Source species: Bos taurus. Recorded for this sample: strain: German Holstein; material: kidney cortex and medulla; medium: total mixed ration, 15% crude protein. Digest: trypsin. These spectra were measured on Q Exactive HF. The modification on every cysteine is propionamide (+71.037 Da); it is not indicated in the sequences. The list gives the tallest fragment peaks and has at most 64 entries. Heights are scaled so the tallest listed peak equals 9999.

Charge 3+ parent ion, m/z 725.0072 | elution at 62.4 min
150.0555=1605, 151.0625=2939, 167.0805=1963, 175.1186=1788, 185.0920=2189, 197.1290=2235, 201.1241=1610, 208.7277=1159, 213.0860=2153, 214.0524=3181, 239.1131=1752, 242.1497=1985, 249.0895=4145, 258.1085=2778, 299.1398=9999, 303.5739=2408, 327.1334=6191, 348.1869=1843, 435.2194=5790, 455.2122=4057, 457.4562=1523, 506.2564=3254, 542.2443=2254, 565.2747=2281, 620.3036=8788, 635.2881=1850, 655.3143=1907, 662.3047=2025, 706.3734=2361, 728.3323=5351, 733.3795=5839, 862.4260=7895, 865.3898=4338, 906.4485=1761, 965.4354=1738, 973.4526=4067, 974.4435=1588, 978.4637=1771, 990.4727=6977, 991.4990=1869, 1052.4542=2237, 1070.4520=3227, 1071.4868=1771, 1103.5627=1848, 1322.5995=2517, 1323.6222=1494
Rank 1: YYMASPDLEIQEINASNSK 99%
Modified residues: none
Chemical formula: C94H145N23O34S
Precursor error: -2.2 ppm
Bond coverage: 9 of 18
Protein match: Protein-serine/threonine kinase (PDK2, Q29RH8)
Location: 247-265
Measured neutral mass: 2172.000 Da
Stretches of unproven order: M3-E9, N17-K19
Ion assignments: 167.08 -> internal SP-H2O; 185.09 -> internal SP; 213.09 -> internal PD; 242.15 -> internal IQ; 258.11 -> internal QE; 299.14 -> a2; 327.13 -> b2; 348.19 -> y3; 435.22 -> y4; 455.21 -> internal PDLE; 506.26 -> y5; 620.30 -> y6; 733.38 -> y7; 862.43 -> y8; 973.45 -> y9-NH3; 990.47 -> y9; 1070.45 -> b9; 1103.56 -> y10